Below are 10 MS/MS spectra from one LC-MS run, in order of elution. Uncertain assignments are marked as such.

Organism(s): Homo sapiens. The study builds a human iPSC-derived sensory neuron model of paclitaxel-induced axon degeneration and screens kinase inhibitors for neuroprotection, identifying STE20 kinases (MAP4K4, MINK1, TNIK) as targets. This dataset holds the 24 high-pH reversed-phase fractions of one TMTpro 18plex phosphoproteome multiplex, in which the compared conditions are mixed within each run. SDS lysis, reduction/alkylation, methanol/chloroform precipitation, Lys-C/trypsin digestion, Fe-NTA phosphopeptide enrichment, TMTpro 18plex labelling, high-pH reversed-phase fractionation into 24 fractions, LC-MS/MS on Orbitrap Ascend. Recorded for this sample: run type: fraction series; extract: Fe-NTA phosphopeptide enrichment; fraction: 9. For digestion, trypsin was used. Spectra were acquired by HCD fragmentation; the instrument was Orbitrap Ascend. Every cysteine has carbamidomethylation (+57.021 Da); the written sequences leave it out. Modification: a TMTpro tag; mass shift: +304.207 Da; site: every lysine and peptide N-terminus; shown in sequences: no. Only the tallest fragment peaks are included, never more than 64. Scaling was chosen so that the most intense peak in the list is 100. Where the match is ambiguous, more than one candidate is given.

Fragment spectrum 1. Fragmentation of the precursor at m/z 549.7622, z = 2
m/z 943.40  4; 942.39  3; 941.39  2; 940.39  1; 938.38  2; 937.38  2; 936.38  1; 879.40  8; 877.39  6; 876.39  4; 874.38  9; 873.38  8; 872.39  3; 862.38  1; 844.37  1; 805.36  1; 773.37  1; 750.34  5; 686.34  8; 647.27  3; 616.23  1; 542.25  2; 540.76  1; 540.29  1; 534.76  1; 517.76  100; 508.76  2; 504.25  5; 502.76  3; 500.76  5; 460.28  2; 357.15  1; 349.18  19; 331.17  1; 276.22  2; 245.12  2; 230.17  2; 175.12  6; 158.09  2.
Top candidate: M(ox)GS(-h2o)GDSSR (confidence 0.35)
Matched peaks:
y1-NH3 158.09
y1 175.12
y2-NH3 245.12
y3-H2O 331.17
y3 349.18
p-CH4SO^2 517.76
p-H2O^2 540.76
y7 647.27
b5-CH4SO 686.34
b5 750.34
b6-CH4SO 773.37

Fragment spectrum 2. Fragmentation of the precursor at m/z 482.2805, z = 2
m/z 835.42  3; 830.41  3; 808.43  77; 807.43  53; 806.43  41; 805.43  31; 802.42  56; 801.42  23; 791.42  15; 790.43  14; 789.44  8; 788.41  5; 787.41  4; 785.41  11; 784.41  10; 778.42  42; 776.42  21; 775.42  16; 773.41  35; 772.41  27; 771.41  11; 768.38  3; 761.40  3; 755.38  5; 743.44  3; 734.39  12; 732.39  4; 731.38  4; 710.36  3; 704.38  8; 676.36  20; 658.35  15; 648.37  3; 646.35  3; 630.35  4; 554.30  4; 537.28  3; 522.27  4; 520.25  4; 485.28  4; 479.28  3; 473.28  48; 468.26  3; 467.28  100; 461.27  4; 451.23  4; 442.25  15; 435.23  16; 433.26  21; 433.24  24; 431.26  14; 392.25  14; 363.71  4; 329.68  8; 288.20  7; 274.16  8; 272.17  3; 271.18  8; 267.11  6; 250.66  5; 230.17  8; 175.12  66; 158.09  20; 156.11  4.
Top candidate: SSS(-h2o)GALR (confidence 0.85)
Species: Homo sapiens
Matched peaks:
y1-NH3 158.09
y1 175.12
y2-NH3 271.18
y2 288.20
b1 392.25
b2-H2O 461.27
y5-H2O 467.28
y5-NH3 468.26
p-H2O^2 473.28
b2 479.28
y5 485.28
y6-H2O 554.30
a5 648.37
b5-H2O 658.35
b5 676.36
b6 789.44

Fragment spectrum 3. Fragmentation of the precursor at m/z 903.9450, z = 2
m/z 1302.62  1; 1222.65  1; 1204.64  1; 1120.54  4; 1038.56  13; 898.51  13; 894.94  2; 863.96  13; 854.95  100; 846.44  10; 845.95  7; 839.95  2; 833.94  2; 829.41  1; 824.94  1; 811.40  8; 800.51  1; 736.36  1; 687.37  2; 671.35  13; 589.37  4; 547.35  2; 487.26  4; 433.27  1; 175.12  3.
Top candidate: QRPPDAS(ph)PSPGSAR (confidence 0.90)
Species: Homo sapiens
Matched peaks:
y1 175.12
b1 433.27
y5 487.26
b2 589.37
y7 671.35
y9-H3PO4 811.40
p-H3PO4^2 854.95
p-H2O^2 894.94
b5 898.51
b7-H3PO4 1038.56
y12-H3PO4 1120.54
b9-H3PO4 1222.65
b9-H2O 1302.62

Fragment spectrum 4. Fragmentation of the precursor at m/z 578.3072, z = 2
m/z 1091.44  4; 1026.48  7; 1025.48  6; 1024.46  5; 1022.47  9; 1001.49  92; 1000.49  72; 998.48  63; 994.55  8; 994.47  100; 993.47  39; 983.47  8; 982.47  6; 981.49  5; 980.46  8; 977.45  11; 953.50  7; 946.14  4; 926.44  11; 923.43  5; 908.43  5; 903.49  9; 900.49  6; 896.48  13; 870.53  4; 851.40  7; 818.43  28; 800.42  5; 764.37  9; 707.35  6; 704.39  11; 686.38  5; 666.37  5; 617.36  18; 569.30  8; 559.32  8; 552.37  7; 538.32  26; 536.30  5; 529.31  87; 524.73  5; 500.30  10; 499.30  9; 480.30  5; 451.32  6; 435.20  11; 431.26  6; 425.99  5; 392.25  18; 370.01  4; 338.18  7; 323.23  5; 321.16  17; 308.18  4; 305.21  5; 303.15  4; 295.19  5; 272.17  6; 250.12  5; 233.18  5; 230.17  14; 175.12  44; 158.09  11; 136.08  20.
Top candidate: SGSVS(-h2o)NYR (confidence 0.70) or SGS(-h2o)VSNYR (confidence 0.15)
Species: Homo sapiens
Matched peaks (first sequence):
imm(Y) 136.08
y1-NH3 158.09
y1 175.12
cleaved tag 305.21
y2-NH3 321.16
y2 338.18
b1 392.25
b2-H2O 431.26
y3-NH3 435.20
b3 536.30
p-H2O^2 569.30
b4-H2O 617.36
b5-H2O 686.38
b5 704.39
y6 707.35
y7 764.37
b6-H2O 800.42
b6 818.43
a7 953.50
b7 981.49

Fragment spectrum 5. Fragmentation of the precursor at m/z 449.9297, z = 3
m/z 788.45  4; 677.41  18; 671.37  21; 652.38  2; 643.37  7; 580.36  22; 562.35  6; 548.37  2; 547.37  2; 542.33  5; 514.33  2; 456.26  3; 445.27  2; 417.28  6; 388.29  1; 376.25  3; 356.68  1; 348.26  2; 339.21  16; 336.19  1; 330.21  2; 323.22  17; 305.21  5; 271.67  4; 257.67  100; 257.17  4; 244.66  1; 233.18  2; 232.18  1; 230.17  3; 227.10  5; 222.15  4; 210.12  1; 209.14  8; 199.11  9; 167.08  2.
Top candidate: AS(-h2o)PEPEK (confidence 0.90)
Species: Homo sapiens
Matched peaks:
cleaved tag 305.21
y3-H2O^2 330.21
y3^2 339.21
a1 348.26
b1 376.25
a2 417.28
b2 445.27
a3 514.33
b3 542.33
y2-H2O 562.35
y2 580.36
a4 643.37
b4 671.37
y3 677.41
y4-H2O 788.45

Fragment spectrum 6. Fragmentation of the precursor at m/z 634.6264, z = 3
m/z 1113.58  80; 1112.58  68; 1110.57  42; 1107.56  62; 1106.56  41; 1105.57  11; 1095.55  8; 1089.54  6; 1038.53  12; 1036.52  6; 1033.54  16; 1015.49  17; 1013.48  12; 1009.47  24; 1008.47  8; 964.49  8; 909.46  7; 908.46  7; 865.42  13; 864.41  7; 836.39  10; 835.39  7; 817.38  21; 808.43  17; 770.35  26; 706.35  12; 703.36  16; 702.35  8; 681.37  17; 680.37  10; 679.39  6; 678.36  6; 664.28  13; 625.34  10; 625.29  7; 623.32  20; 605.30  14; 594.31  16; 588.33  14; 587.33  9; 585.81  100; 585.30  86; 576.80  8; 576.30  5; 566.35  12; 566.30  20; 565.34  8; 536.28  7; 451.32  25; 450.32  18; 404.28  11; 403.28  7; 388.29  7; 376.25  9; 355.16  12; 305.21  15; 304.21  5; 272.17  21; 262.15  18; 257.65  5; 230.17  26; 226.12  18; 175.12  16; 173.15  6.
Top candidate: ACSM(ox)PQELPQS(ph)PR selected as M+1 (confidence 0.99)
Species: Homo sapiens
Matched peaks:
y1 175.12
y2 272.17
cleaved tag 305.21
b1 376.25
b2 536.28
y5-H3PO4 566.30
b3-H2O 605.30
b3 623.32
y5 664.28
y6-H3PO4 679.39
b4-CH4SO 706.35
b4 770.35
y7-H3PO4 808.43
y9-H3PO4 1033.54

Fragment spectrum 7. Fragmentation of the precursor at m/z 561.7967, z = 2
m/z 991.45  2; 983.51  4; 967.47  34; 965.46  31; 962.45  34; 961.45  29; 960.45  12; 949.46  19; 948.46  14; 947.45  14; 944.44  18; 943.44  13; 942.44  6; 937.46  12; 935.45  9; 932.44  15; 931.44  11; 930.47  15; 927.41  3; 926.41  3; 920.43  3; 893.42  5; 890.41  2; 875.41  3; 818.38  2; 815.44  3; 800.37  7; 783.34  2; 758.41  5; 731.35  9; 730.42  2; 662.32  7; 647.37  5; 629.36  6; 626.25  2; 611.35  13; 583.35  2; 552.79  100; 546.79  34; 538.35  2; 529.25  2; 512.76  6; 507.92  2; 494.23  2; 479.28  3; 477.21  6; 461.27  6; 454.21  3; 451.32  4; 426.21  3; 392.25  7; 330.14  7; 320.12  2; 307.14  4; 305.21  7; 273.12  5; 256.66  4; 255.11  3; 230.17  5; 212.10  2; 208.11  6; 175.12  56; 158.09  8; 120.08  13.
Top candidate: SS(-h2o)PAFGDR (confidence 0.90)
Species: Homo sapiens
Matched peaks:
imm(F) 120.08
y1-NH3 158.09
y1 175.12
y2-NH3 273.12
cleaved tag 305.21
int FGD 320.12
y3-NH3 330.14
b1 392.25
b2 461.27
y4-NH3 477.21
y4 494.23
p-H2O^2 552.79
b4-H2O 611.35
b4 629.36
y6 662.32
y7 731.35
b5-H2O 758.41
b6-H2O 815.44
b7-H2O 930.47

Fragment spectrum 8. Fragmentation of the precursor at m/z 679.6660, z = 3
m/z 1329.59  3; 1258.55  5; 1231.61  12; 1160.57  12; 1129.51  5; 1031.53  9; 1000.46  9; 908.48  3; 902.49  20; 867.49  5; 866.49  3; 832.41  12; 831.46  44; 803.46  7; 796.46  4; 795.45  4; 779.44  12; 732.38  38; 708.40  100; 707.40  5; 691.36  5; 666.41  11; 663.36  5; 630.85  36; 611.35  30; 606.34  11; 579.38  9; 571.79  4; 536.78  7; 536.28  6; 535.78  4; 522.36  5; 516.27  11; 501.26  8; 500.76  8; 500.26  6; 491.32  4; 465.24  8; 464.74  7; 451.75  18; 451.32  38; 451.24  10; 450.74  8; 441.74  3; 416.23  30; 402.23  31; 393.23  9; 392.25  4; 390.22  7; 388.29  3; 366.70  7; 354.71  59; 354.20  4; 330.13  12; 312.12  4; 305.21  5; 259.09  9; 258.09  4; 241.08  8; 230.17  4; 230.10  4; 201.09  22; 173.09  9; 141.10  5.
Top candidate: SVN(deam)GS(ph)VAEEAPCK (confidence 0.90)
Species: Homo sapiens
Matched peaks:
int AE-CO 173.09
int AE 201.09
int PC-CO 230.10
int EE-H2O 241.08
int PC 258.09
int EE 259.09
cleaved tag 305.21
int AEE-H2O 312.12
int AEE 330.13
y3^2 354.71
y4^2 390.22
b1 392.25
y1 451.32
b2 491.32
b3 606.34
y2 611.35
b4 663.36
y3 708.40
b5-H3PO4 732.38
y4 779.44
b6-H3PO4 831.46
b7-H3PO4 902.49
y5 908.48
b7 1000.46
b8-H3PO4 1031.53
b8 1129.51
b9-H3PO4 1160.57
b10-H3PO4 1231.61
b9 1258.55
b10 1329.59

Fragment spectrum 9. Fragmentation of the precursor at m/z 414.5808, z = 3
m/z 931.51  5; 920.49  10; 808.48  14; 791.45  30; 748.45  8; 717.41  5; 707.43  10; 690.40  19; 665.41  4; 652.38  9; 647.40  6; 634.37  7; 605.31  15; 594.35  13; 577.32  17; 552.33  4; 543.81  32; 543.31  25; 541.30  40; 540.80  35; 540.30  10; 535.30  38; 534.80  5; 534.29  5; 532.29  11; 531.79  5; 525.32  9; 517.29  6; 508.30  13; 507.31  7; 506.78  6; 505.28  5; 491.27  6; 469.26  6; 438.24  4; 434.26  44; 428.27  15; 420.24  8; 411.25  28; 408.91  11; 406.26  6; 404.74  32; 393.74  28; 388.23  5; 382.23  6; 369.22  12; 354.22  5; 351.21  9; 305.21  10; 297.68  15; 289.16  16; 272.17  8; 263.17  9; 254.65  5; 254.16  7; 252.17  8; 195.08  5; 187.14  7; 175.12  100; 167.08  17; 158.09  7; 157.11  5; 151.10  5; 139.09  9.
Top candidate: ETLS(-h2o)PPRR (confidence 0.90)
Species: Homo sapiens
Matched peaks:
int S(-h2o)P-CO 139.09
y1-H2O 157.11
y1-NH3 158.09
int S(-h2o)P 167.08
y1 175.12
int PR 254.16
y4-NH3^2 254.65
y4^2 263.17
y5-NH3^2 289.16
y5^2 297.68
cleaved tag 305.21
int PPR 351.21
y6^2 354.22
y7^2 404.74
a1 406.26
p-NH3^3 408.91
y3-NH3 411.25
y3 428.27
b1 434.26
a2 507.31
y4-NH3 508.30
b2-H2O 517.29
y4 525.32
b2 535.30
y5-NH3 577.32
y5 594.35
y6-NH3 690.40
y6 707.43
b4 717.41
y7-NH3 791.45
y7 808.48

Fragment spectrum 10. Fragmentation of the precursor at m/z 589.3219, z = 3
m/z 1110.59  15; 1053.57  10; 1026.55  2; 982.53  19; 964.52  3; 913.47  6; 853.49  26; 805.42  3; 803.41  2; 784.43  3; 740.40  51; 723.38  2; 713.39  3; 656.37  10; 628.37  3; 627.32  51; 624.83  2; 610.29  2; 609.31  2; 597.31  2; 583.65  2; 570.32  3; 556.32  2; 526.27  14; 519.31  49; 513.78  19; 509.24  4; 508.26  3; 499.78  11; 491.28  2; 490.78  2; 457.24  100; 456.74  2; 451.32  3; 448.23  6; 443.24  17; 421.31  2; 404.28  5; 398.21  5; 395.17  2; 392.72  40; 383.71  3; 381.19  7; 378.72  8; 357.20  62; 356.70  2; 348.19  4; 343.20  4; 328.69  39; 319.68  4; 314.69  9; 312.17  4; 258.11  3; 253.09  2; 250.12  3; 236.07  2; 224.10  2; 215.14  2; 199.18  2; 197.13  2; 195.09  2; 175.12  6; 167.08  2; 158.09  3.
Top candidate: VDHGAEIITQS(-h2o)PGR (confidence 0.90)
Species: Homo sapiens
Matched peaks:
y1-NH3 158.09
int S(-h2o)P 167.08
y1 175.12
int HG 195.09
int IT-H2O 197.13
int IT 215.14
int S(-h2o)PG 224.10
int DH 253.09
int GAE 258.11
y3-NH3 312.17
b3-H2O^2 319.68
b3^2 328.69
b4-H2O^2 348.19
b4^2 357.20
y4-NH3 381.19
b5-H2O^2 383.71
b5^2 392.72
int HGAE 395.17
y4 398.21
b1 404.28
b6-H2O^2 448.23
b6^2 457.24
y5-H2O 508.26
y5-NH3 509.24
b7^2 513.78
b2 519.31
y5 526.27
b8^2 570.32
p-NH3^3 583.65
y6-H2O 609.31
y6-NH3 610.29
y6 627.32
a3 628.37
b3 656.37
b4 713.39
y7-NH3 723.38
y7 740.40
b5 784.43
y8 853.49
b6 913.47
y9-H2O 964.52
y9 982.53
b7 1026.55
y10 1053.57
y11 1110.59